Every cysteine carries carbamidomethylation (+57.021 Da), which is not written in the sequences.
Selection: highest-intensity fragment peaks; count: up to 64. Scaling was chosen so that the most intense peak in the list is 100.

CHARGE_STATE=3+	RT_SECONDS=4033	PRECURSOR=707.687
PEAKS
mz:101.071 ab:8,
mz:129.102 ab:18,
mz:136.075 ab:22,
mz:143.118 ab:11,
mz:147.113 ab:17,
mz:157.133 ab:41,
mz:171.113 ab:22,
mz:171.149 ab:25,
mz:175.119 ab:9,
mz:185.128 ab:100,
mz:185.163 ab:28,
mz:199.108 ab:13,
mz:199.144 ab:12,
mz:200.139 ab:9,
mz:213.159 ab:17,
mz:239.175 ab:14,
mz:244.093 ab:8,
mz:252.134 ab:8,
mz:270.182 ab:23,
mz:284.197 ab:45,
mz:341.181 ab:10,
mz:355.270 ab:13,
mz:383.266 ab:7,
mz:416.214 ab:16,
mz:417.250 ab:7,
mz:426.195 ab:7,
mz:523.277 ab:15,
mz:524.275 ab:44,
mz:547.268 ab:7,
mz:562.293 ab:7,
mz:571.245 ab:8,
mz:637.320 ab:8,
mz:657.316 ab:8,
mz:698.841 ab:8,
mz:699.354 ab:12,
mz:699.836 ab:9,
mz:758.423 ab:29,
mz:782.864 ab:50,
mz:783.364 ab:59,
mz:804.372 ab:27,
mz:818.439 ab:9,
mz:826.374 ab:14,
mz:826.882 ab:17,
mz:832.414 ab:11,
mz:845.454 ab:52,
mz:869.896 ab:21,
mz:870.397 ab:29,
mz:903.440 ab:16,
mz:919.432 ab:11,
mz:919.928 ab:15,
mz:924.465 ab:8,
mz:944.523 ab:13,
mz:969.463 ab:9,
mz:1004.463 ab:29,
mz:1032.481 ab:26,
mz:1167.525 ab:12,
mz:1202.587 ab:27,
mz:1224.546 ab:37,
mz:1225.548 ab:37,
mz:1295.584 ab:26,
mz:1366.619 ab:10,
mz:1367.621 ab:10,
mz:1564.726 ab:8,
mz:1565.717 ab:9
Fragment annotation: 147.113 = y1 +K, 832.414 = y6, 1004.463 = y8 +GD, 1167.525 = y9 +Y, 1224.546 = y10 +G, 1295.584 = y11 +A, 1366.619 = y12 +A, 1564.726 = y14 +PT, 782.864 = y14++, 826.374 = y15++ +S, 869.896 = y16++ +S, 919.432 = y17++ +V, 185.128 = b2 +IA, 284.197 = b3 +V, 383.266 = b4 +V, 129.102 = y1-H2O, 157.133 = a2, 355.270 = a4, 341.181 = PTAA internal, 101.071 = immonium Q, 136.075 = immonium Y, 783.364 = y14++ iso1, 826.882 = y15++ iso1, 870.397 = y16++ iso1, 919.928 = y17++ iso1, 1225.548 = y10 iso1, 1367.621 = y12 iso1, 1565.717 = y14 iso1
Candidate sequences: {"IAVVSSPTAAGYGDFCHQLK": 0.99}
Chemical formula: C94H145N25O29S; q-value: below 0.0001; Precursor neutral mass: 2120.039 Da
Likely also present: VLGIEVGETTPDGK (2+), giving 213.159 = b2, 270.182 = b3, 416.214 = y4, 804.372 = y8, 903.440 = y9, 1032.481 = y10, 1202.587 = y12

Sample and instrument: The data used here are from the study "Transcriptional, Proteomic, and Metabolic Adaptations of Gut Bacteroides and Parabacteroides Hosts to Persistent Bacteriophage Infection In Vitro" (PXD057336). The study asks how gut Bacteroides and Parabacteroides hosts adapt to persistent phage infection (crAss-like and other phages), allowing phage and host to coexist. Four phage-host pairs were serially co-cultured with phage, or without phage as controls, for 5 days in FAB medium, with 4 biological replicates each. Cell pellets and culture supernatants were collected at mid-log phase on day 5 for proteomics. The proteins underwent trypsin digestion. Fragmentation by HCD; spectra measured on Orbitrap Exploris 480.